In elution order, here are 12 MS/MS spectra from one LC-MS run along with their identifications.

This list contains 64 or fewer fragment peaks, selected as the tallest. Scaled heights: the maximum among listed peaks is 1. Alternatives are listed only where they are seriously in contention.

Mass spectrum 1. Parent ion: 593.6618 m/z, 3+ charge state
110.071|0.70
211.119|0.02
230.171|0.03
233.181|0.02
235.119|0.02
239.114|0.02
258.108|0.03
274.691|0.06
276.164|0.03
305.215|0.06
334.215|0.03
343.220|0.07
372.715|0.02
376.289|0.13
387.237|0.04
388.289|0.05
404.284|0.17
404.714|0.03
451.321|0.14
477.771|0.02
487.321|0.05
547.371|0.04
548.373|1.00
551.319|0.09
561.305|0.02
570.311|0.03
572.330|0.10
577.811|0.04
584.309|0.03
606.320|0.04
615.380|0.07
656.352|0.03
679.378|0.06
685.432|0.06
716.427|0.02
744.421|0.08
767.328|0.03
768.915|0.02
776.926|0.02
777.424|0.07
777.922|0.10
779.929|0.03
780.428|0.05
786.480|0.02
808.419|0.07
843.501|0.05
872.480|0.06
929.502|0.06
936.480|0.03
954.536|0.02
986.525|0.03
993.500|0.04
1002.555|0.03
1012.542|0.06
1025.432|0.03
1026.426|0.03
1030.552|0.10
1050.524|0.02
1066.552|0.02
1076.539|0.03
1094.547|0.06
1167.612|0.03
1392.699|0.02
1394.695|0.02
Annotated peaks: y1 +K[TMTpro] at 451.32, y2 +P at 548.37, y2++ at 274.69, y3 +H at 685.43, y3++ at 343.22, y4 +T at 786.48, y5 +G at 843.50, b1 +[TMTpro]-V at 404.28, b2 +M[Oxidation] at 551.32, b3 +Q at 679.38, b4 +E at 808.42, b5 +Q at 936.48, b6 +G at 993.50, b7 +T at 1094.55, y6-NH3 at 954.54, y6-NH3++ at 477.77, y8-NH3++ at 606.32, b2-CH4SO at 487.32, b3-CH4SO at 615.38, b4-CH4SO at 744.42, b5-CH4SO at 872.48, b6-CH4SO at 929.50, b7-CH4SO at 1030.55, b7-H2O at 1076.54, b8-CH4SO at 1167.61, a1 at 376.29, a4 at 780.43, a7 at 1066.55, parent-CH4SO+++ at 572.33, internal TH-CO at 211.12, internal HP at 235.12, internal TH at 239.11, internal QE at 258.11, imm. H at 110.07, whole tag at 305.22
Assignment: [TMTpro]-VM[Oxidation]QEQGTHPK[TMTpro], 0.99
Molecular formula: C64[13C]14H129N17[15N]4O23S; Bonds covered: 9 of 9

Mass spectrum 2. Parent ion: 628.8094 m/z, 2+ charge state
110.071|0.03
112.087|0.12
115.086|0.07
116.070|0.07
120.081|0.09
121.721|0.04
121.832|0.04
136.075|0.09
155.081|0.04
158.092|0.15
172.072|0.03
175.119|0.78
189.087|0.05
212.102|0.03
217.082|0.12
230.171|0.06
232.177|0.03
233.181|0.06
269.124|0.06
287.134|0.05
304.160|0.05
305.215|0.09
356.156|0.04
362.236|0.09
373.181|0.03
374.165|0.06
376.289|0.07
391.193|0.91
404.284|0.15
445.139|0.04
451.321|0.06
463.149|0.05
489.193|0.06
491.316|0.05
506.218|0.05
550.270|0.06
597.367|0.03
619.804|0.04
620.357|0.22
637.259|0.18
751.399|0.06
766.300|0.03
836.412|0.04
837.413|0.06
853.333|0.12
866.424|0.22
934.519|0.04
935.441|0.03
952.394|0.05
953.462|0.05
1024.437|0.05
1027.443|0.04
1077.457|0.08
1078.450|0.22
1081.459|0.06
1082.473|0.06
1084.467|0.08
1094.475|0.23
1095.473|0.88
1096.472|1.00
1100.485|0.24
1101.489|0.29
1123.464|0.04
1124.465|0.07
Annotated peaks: y1 +R at 175.12, y2 +E at 304.16, y3 +S at 391.19, y4 +D at 506.22, y5 +M at 637.26, y6 +E at 766.30, y7 +S at 853.33, b1 +[TMTpro]-V at 404.28, b2 +S at 491.32, b3 +E at 620.36, b4 +M at 751.40, b5 +D at 866.42, b6 +S at 953.46, y1-NH3 at 158.09, y2-NH3 at 287.13, y3-H2O at 373.18, y3-NH3 at 374.17, y4-NH3 at 489.19, b6-H2O at 935.44, a1 at 376.29, parent-H2O++ at 619.80, internal SE-CO at 189.09, internal SE at 217.08, internal SEMD at 463.15, imm. R-NH3 at 112.09, whole tag at 305.22
Assignment: [TMTpro]-VSEMDSER, 0.99
Molecular formula: C44[13C]7H86N12[15N]2O20S; Bonds covered: 7 of 7

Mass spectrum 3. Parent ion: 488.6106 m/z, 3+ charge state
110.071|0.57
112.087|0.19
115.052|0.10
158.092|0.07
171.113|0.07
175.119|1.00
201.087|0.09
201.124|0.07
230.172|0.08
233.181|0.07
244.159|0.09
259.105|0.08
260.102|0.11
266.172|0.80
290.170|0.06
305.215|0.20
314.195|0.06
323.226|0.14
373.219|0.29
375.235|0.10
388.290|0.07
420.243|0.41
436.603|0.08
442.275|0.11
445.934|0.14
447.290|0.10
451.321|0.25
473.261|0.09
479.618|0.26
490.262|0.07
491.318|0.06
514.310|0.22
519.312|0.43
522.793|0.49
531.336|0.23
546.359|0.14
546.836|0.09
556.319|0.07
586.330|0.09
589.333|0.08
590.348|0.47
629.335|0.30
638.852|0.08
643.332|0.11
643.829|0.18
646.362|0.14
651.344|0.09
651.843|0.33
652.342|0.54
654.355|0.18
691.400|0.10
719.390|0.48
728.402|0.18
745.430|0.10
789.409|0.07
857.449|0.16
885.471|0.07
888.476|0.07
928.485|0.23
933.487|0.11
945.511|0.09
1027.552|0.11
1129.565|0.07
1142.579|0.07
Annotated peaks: y1 +R at 175.12, y4 +TVR at 531.34, y4++ at 266.17, y5 +D at 646.36, y6 +V at 745.43, y6++ at 373.22, y8 +AE at 945.51, y8++ at 473.26, y9++ +V at 522.79, b1 +[TMTpro]-D at 420.24, b2 +V at 519.31, b3 +A at 590.35, b4 +E at 719.39, b6 +VD at 933.49, y1-NH3 at 158.09, y2-NH3 at 314.20, y4-NH3 at 514.31, y5-NH3 at 629.34, y6-NH3 at 728.40, y7-NH3 at 857.45, y8-NH3 at 928.49, y9-NH3 at 1027.55, a2 at 491.32, internal VA at 171.11, internal AE at 201.09, internal TV at 201.12, imm. R-NH3 at 112.09, whole tag at 305.22
Assignment: [TMTpro]-DVAEVDTVRR, 0.99
Molecular formula: C55[13C]7H107N17[15N]2O21; Bonds covered: 7 of 9

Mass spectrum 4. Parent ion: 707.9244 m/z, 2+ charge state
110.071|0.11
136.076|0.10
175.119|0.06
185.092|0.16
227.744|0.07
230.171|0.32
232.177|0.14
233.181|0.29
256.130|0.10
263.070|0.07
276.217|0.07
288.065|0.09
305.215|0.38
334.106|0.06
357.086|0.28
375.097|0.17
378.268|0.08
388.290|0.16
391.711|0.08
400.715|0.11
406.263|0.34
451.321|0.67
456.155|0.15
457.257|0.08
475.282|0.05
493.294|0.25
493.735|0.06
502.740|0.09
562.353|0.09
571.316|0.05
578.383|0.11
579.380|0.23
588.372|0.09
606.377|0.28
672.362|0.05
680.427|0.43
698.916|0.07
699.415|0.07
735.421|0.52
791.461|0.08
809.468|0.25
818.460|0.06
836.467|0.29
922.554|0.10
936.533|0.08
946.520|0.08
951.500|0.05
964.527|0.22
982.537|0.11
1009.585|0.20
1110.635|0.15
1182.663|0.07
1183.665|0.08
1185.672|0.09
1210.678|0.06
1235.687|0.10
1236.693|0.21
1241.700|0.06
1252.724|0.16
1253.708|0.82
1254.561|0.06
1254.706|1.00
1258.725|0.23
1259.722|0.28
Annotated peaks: y1 +K[TMTpro] at 451.32, y2 +Q at 579.38, y3 +T at 680.43, y4 +E at 809.47, y5 +L at 922.55, y6 +S at 1009.59, b1 +[TMTpro]-T at 406.26, b2 +S at 493.29, b3 +L at 606.38, b4 +E at 735.42, b5 +T at 836.47, b6 +Q at 964.53, y2-NH3 at 562.35, y4-H2O at 791.46, b2-H2O at 475.28, b3-H2O at 588.37, b5-H2O at 818.46, b6-H2O at 946.52, a1 at 378.27, a3 at 578.38, a6 at 936.53, parent-H2O++ at 698.92, parent-NH3++ at 699.42, whole tag at 305.22
Assignment: [TMTpro]-TSLETQK[TMTpro], 0.99
Molecular formula: C49[13C]14H109N11[15N]4O20; Bonds covered: 6 of 6

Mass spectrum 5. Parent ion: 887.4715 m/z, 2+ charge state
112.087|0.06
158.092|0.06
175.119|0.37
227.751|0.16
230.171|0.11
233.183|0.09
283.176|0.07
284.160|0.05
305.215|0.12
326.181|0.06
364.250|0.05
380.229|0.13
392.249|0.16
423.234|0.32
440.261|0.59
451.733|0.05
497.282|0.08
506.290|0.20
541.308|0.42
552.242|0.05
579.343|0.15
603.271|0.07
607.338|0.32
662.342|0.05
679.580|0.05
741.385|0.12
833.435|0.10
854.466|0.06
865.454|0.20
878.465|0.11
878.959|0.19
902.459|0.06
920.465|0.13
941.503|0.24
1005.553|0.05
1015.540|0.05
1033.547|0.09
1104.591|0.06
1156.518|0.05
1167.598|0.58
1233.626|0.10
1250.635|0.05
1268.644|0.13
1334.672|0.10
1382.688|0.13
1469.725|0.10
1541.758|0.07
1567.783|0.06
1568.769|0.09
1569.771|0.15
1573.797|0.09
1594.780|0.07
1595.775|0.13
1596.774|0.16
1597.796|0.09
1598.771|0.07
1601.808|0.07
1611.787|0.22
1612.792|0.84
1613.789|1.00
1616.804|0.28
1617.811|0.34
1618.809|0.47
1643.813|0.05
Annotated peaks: y1 +R at 175.12, y4 +PPA at 440.26, y5 +T at 541.31, y7 +AE at 741.39, y8 +I at 854.47, y9 +S at 941.50, y11 +PE at 1167.60, y12 +T at 1268.64, y13 +N at 1382.69, b1 +[TMTpro]-S at 392.25, b2 +N at 506.29, b3 +T at 607.34, b5 +PE at 833.44, b6 +S at 920.47, b7 +I at 1033.55, b8 +A at 1104.59, b9 +E at 1233.63, b10 +T at 1334.67, y1-NH3 at 158.09, y3-NH3 at 326.18, y4-NH3 at 423.23, y12-H2O at 1250.64, b6-H2O at 902.46, b7-H2O at 1015.54, a1 at 364.25, a3 at 579.34, a7 at 1005.55, parent-H2O++ at 878.47, parent-NH3++ at 878.96, imm. R-NH3 at 112.09, whole tag at 305.22
Assignment: [TMTpro]-SNTPESIAETPPAR, 0.99
Molecular formula: C69[13C]7H125N19[15N]2O27; Bonds covered: 10 of 13

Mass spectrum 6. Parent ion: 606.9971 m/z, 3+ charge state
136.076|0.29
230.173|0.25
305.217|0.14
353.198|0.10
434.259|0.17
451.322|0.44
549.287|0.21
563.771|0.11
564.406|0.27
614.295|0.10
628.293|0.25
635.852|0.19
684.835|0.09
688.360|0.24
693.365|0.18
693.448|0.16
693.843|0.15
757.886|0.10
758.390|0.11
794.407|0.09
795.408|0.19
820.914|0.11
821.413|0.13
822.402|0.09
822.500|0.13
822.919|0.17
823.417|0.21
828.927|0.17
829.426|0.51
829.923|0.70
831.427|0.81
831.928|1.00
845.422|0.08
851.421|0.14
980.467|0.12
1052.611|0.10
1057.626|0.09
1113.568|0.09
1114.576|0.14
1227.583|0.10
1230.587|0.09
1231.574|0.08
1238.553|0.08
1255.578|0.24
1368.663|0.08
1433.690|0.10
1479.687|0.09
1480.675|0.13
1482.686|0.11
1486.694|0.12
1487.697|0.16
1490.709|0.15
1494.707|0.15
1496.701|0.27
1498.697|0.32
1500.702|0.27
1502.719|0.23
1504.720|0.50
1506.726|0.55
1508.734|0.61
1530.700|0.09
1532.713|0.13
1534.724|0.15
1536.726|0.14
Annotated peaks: y1 +K[TMTpro] at 451.32, y2 +I at 564.41, y3 +E at 693.45, y4 +E at 822.50, y7++ +RYE at 635.85, y8++ +D at 693.37, b1 +[TMTpro]-E at 434.26, b2 +D at 549.29, b3++ +R at 353.20, b6++ +YEE at 563.77, b7 +E at 1255.58, b7++ at 628.29, b8 +I at 1368.66, b8++ at 684.84, b3-NH3 at 688.36, b4-NH3 at 851.42, b5-NH3 at 980.47, b7-NH3 at 1238.55, a7 at 1227.58, imm. Y at 136.08, whole tag at 305.22
Assignment: [TMTpro]-EDRYEEEIK[TMTpro], 0.99
Molecular formula: C67[13C]14H129N15[15N]4O27; Bonds covered: 7 of 8

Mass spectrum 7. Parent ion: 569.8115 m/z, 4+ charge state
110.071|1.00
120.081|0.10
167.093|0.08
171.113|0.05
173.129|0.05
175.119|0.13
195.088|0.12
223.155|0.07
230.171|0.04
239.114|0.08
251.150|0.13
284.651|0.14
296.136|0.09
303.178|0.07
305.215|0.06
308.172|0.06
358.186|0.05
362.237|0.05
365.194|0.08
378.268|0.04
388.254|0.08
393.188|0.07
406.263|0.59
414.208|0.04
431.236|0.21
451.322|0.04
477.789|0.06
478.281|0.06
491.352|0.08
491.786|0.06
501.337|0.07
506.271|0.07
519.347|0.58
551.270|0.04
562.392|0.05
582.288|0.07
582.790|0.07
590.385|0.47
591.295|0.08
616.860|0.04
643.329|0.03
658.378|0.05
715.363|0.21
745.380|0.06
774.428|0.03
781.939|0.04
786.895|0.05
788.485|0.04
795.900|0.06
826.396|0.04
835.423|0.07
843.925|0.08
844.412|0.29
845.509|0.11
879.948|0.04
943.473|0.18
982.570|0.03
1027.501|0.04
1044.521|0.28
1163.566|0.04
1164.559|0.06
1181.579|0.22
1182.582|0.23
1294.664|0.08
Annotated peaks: y1 +R at 175.12, y2 +Q at 303.18, y3 +Q at 431.24, y4++ +H at 284.65, y5 +F at 715.36, y5++ at 358.19, y6 +E at 844.41, y7 +V at 943.47, y8 +T at 1044.52, y9 +H at 1181.58, y9++ at 591.30, y10 +L at 1294.66, y14++ at 843.93, b1 +[TMTpro]-T at 406.26, b2 +I at 519.35, b3 +A at 590.39, b5 +PT at 788.49, b6 +G at 845.51, b7 +H at 982.57, b7++ at 491.79, b9++ +LH at 616.86, b11+++ +TV at 478.28, y3-NH3 at 414.21, y4-NH3 at 551.27, y6-H2O at 826.40, y8-NH3 at 1027.50, y9-H2O at 1163.57, y9-NH3 at 1164.56, y9-H2O++ at 582.29, y9-NH3++ at 582.79, y13-NH3++ at 786.90, y14-NH3++ at 835.42, b2-H2O at 501.34, b10-H2O++ at 658.38, a1 at 378.27, a2 at 491.35, a3 at 562.39, internal GH-CO at 167.09, internal GH at 195.09, internal HL-CO at 223.16, internal HT at 239.11, internal HL at 251.15, internal TGH at 296.14, internal GHL at 308.17, internal PTGH at 393.19, internal PTGHL at 506.27, internal PTGHLH at 643.33, imm. H at 110.07, imm. F at 120.08, whole tag at 305.22, y9 isotope at 1182.58
Assignment: [TMTpro]-TIAPTGHLHTVEFHQQR, 0.99
Molecular formula: C95[13C]7H159N29[15N]2O28; Bonds covered: 15 of 16

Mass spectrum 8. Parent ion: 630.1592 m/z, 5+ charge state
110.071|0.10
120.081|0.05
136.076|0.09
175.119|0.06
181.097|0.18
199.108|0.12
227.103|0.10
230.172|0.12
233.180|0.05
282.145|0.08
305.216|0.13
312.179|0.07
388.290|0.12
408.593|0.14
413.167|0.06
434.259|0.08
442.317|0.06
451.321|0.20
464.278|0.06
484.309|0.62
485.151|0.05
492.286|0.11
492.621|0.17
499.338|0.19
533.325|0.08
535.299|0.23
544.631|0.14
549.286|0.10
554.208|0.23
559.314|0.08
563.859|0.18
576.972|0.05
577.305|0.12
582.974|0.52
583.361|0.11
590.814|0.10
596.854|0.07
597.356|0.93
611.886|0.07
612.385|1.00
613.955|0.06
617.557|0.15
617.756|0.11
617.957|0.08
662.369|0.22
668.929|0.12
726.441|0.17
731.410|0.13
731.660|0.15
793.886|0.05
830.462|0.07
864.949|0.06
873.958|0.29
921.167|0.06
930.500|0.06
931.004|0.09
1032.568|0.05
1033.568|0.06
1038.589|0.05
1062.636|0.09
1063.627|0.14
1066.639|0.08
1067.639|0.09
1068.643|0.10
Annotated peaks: y1 +K[TMTpro] at 451.32, y2++ +K[TMTpro] at 442.32, y3++ +N at 499.34, y4++ +E at 563.86, y5++ +P at 612.39, y5+++ at 408.59, y6++ +L at 668.93, y7++ +D at 726.44, b1 +[TMTpro]-E at 434.26, b3++ +TK[TMTpro] at 484.31, b5++ +PE at 597.36, internal PE-CO at 199.11, internal PE at 227.10, whole tag at 305.22
Assignment: [TMTpro]-ETK[TMTpro]PEPM[Oxidation]EEDLPENK[TMTpro]K[TMTpro], 0.90
Molecular formula: C113[13C]28H232N24[15N]8O44S; Bonds covered: 10 of 15

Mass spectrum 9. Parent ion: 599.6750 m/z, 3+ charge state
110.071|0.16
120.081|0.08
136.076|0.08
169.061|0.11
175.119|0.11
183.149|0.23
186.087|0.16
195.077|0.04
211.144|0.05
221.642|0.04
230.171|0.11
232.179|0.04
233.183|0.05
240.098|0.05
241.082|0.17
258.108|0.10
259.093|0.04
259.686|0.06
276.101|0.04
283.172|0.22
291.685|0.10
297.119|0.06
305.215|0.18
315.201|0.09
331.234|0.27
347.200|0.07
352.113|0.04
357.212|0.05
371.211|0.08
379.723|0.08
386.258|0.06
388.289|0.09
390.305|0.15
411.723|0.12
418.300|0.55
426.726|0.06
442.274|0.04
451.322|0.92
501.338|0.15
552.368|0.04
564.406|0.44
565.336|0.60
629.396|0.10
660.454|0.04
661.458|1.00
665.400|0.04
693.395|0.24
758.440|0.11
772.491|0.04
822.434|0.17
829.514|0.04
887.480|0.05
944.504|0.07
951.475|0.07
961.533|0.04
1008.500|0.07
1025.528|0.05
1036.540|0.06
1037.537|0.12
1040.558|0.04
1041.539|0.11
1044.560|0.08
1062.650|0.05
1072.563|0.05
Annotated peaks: y1 +K[TMTpro] at 451.32, y2 +L at 564.41, y3 +P at 661.46, y3++ at 331.23, b1 +[TMTpro]-I at 418.30, b2 +M[Oxidation] at 565.34, b3 +Q at 693.40, b4 +E at 822.43, b5 +E at 951.48, b6 +G at 1008.50, y4-NH3 at 772.49, y5-NH3 at 829.51, b2-CH4SO at 501.34, b3-CH4SO at 629.40, b4-CH4SO at 758.44, b5-CH4SO at 887.48, b6-CH4SO at 944.50, b7-CH4SO at 1072.56, a1 at 390.31, a3 at 665.40, internal PL-CO at 183.15, internal GQ at 186.09, internal PL at 211.14, internal QE-H2O at 240.10, internal EE-H2O at 241.08, internal QE at 258.11, internal EE at 259.09, internal M[Oxidation]Q at 276.10, whole tag at 305.22
Assignment: [TMTpro]-IM[Oxidation]QEEGQPLK[TMTpro], 0.99
Molecular formula: C66[13C]14H135N15[15N]4O24S; Bonds covered: 9 of 9

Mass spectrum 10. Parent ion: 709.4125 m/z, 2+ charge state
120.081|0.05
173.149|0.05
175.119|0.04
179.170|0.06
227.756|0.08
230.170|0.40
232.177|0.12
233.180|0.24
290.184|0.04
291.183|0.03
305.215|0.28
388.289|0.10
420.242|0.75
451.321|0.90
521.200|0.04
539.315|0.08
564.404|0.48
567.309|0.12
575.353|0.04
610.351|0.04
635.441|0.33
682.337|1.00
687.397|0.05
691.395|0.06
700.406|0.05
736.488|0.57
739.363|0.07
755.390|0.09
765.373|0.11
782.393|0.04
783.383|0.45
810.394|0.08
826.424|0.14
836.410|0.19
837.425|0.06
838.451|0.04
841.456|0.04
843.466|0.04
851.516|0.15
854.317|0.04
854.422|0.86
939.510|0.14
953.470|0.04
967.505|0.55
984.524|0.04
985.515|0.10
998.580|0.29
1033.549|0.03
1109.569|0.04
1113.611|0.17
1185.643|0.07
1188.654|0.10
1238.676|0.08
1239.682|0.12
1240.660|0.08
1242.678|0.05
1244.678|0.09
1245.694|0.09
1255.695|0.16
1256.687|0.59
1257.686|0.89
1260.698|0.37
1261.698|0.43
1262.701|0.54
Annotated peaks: y1 +K[TMTpro] at 451.32, y2 +L at 564.40, y3 +A at 635.44, y4 +T at 736.49, y5 +D at 851.52, y6 +F at 998.58, b1 +[TMTpro]-D at 420.24, b2 +F at 567.31, b3 +D at 682.34, b4 +T at 783.38, b5 +A at 854.42, b6 +L at 967.51, b4-H2O at 765.37, b5-H2O at 836.41, a2 at 539.32, a4 at 755.39, a5 at 826.42, a6 at 939.51, parent-H2O++ at 700.41, imm. F at 120.08, whole tag at 305.22
Assignment: [TMTpro]-DFDTALK[TMTpro], 0.99
Molecular formula: C52[13C]14H106N10[15N]4O19; Bonds covered: 6 of 6

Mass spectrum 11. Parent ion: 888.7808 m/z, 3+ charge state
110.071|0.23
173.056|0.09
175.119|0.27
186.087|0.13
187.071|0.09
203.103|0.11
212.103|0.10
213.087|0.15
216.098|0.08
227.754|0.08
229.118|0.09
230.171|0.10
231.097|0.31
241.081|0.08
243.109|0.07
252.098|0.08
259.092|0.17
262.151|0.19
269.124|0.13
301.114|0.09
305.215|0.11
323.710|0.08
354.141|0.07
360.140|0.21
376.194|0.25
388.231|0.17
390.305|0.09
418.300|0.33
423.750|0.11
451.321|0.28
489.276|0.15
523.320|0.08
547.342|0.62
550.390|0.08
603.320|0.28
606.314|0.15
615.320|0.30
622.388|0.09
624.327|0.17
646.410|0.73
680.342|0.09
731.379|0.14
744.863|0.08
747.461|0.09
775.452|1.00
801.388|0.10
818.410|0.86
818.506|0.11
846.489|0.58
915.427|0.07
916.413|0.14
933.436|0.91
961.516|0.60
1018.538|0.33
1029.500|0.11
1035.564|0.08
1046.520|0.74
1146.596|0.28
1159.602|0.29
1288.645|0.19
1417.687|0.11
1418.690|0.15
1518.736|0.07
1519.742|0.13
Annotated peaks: y1 +R at 175.12, y2 +S at 262.15, y3 +N at 376.19, y4 +L at 489.28, y5 +N at 603.32, y6 +Q at 731.38, y7 +S at 818.41, y8 +D at 933.44, y9 +L at 1046.52, y10 +I at 1159.60, y11 +E at 1288.65, y12 +E at 1417.69, y13 +T at 1518.74, b1 +[TMTpro]-I at 418.30, b2 +E at 547.34, b3 +V at 646.41, b4 +E at 775.45, b5 +A at 846.49, b6 +D at 961.52, b7 +G at 1018.54, b8 +Q at 1146.60, y7-NH3 at 801.39, y8-H2O at 915.43, y8-NH3 at 916.41, y9-NH3 at 1029.50, a1 at 390.31, a4 at 747.46, internal DG at 173.06, internal GQ at 186.09, internal AD at 187.07, internal TE-CO at 203.10, internal TE-H2O at 213.09, internal SQ at 216.10, internal EV at 229.12, internal TE at 231.10, internal EE-H2O at 241.08, internal QN at 243.11, internal EE at 259.09, internal DGQ at 301.11, internal TEE at 360.14, whole tag at 305.22, y12 isotope at 1418.69, y13 isotope at 1519.74
Assignment: [TMTpro]-IEVEADGQTEEILDSQNLNSR, 0.99
Molecular formula: C104[13C]7H183N29[15N]2O44; Bonds covered: 20 of 20

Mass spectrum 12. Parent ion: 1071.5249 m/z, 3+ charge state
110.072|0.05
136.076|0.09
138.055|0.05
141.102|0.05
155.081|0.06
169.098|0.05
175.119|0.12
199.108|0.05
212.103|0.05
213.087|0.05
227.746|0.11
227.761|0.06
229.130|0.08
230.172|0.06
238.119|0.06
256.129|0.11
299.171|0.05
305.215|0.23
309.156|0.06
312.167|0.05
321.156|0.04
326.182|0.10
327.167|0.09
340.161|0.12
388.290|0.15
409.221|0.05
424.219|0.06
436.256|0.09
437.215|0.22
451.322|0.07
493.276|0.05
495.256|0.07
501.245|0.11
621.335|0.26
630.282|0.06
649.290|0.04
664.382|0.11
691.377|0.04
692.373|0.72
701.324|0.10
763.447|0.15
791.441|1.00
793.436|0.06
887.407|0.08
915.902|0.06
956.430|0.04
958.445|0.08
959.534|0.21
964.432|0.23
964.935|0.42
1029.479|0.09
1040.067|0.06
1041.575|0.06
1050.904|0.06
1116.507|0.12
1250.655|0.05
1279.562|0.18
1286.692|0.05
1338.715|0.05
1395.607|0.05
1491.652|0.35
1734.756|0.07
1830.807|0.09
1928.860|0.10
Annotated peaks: y1 +R at 175.12, y3 +YY at 501.25, y4 +E at 630.28, y5 +A at 701.32, y6 +W at 887.41, y7 +A at 958.45, y8 +A at 1029.48, y9 +S at 1116.51, y10 +Y at 1279.56, y12 +PD at 1491.65, y16 at 1830.81, y16++ at 915.90, y17++ +P at 964.43, b1 +[TMTpro]-M at 436.26, b2 +G at 493.28, b3 +Q at 621.34, b4 +A at 692.37, b5 +V at 791.44, b7 +PA at 959.53, y2-NH3 at 321.16, a4 at 664.38, a5 at 763.45, internal PA-CO at 141.10, internal PG at 155.08, internal PA at 169.10, internal PT at 199.11, internal PGG at 212.10, internal PD at 213.09, internal PTG-H2O at 238.12, internal PTG at 256.13, internal QAV at 299.17, internal PPGG at 309.16, internal APTG at 327.17, internal PGGQ at 340.16, internal PAPTG at 424.22, internal PPGGQ at 437.22, internal PAPTGA at 495.26, imm. Y at 136.08, whole tag at 305.22, y17++ isotope at 964.94
Assignment: [TMTpro]-MGQAVPAPTGAPPGGQPDYSAAWAEYYR, 0.99
Molecular formula: C139[13C]7H211N35[15N]2O43S; Bonds covered: 18 of 27

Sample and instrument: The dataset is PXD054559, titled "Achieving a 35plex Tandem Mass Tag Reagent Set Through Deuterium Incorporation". Sampled organism(s): Homo sapiens. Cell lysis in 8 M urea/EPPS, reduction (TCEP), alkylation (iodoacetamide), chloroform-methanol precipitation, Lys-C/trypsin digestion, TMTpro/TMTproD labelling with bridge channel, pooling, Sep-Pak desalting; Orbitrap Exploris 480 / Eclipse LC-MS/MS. Digest: trypsin. Fragmentation type: HCD.